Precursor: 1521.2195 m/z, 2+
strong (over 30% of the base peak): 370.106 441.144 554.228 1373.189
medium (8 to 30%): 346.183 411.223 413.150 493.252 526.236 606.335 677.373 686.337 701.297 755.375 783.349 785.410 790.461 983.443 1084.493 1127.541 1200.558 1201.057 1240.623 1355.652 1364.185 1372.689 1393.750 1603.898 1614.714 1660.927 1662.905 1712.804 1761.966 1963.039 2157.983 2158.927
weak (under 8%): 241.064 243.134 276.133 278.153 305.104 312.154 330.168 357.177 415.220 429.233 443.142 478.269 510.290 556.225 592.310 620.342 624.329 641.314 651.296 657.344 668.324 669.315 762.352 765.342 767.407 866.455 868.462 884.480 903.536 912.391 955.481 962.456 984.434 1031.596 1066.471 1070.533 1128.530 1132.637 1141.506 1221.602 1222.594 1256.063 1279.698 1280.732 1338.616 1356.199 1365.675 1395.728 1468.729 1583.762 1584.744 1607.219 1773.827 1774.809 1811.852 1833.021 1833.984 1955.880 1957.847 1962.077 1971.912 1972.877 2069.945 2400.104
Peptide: IESVVEQVGEC[+57.0215]VEDIDLGSDTFC[+57.0215]SLIK 99%
Modifications: carbamidomethylation on C11 and carbamidomethylation on C23 | Molecular formula: C129H209N31O49S2 | Error: -0.4 ppm | Intensity explained: 20% | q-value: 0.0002 | Protein's organism: Psylliodes chrysocephalus | Precursor neutral mass: 3040.424 Da | Order taken from the database: I1-E2, V5-E6, G9-E10, S19-D20, C23-K27
Assignments: 620.342 y_5, 767.407 y_6 +F, 868.462 y_7 +T, 1127.541 y_10 +GSD, 1240.623 y_11 +L, 1355.652 y_12 +D, 1468.729 y_13 +I, 1583.762 y_14 +D, 1712.804 y_15 +E, 1811.852 y_16 +V, 2157.983 y_19 +GEC[+57.0215], 243.134 b_2 +IE, 330.168 b_3 +S, 429.233 b_4 +V, 657.344 b_6 +VE, 785.410 b_7 +Q, 884.480 b_8 +V, 1070.533 b_10 +GE, 1971.912 b_18, 1222.594 y_11-H2O, 1338.616 y_12-NH3, 312.154 b_3-H2O, 411.223 b_4-H2O, 510.290 b_5-H2O, 866.455 b_8-H2O

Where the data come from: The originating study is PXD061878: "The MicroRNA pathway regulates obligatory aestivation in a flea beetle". The sample was obtained from Psylliodes chrysocephalus. Sample details: material: whole body, adult females (pool of 4). The protease here was trypsin. MS/MS on Q Exactive, fragmentation by HCD.